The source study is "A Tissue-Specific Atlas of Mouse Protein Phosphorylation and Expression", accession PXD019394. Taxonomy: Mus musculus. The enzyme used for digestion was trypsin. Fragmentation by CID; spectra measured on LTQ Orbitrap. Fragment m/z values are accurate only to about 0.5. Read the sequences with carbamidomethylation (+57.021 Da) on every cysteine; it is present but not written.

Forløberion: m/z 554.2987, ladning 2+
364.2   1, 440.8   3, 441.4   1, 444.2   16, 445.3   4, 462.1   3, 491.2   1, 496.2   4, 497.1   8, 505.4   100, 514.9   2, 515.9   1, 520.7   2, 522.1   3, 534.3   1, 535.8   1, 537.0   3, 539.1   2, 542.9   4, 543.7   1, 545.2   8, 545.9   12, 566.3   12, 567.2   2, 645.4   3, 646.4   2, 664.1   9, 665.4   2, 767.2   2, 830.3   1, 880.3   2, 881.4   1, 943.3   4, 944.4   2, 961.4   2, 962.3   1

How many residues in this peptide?
Residue count: 9.

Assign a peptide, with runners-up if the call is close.
NLLRS(+79.97)PSIK, probable, 95%

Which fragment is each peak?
[(440.8, "y7++"), (444.2, "y4+"), (445.3, "y4+ isotope"), (497.1, "b4+"), (505.4, "prec-H3PO4++"), (545.2, "prec-H2O++"), (545.9, "prec-NH3++"), (566.3, "b5-H3PO4+"), (567.2, "b5-H3PO4+ isotope"), (664.1, "b5+"), (880.3, "y7+"), (881.4, "y7+ isotope"), (943.3, "b8-H2O+"), (961.4, "b8+"), (962.3, "b8+ isotope")]

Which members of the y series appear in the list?
y4 and y7.